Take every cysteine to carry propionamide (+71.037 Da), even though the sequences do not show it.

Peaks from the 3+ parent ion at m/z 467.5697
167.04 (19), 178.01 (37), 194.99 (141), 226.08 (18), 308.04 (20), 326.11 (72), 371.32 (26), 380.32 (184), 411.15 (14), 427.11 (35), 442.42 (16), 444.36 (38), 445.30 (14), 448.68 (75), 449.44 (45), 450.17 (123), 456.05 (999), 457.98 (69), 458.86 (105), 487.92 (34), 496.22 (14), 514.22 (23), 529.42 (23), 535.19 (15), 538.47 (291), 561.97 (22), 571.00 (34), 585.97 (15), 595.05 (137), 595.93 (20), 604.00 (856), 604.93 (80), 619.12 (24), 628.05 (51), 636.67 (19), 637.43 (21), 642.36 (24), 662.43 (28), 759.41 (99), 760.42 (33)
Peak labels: 194.99 is b2; 308.04 is b3-H2O; 326.11 is b3; 380.32 is y8 2+; 427.11 is b4; 444.36 is y9 2+; 487.92 is y10 2+; 514.22 is b5; 538.47 is y11 2+; 571.00 is b12 2+; 595.05 is y12-H2O 2+; 604.00 is y12 2+; 628.05 is b13 2+; 642.36 is b6; 662.43 is y7; 759.41 is y8; 760.42 is y8 M+1
Ranked matches:
1. GHMTSKPGSSVANK (near certain)
Elemental formula: C57H97N19O20S; Explained intensity: 54%; Cleavages seen: 8 of 13

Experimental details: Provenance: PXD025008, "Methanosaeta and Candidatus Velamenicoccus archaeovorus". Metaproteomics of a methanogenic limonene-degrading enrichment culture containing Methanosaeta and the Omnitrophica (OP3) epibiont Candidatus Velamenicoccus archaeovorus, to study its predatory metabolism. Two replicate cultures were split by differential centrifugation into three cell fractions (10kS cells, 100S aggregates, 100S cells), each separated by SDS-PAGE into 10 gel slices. Recorded for this sample: run type: fraction series; organism: Methanosaeta and Candidatus Velamenicoccus archaeovorus (enrichment culture); material: cells; medium: methanogenic medium with limonene as carbon source; extract: 10 000 S pellet (10kS cells); fraction: gel slice 10. Enzyme: trypsin. Spectra were recorded on LTQ Orbitrap Velos using CID fragmentation. Low-resolution MS/MS; allow 0.5 m/z on fragment masses.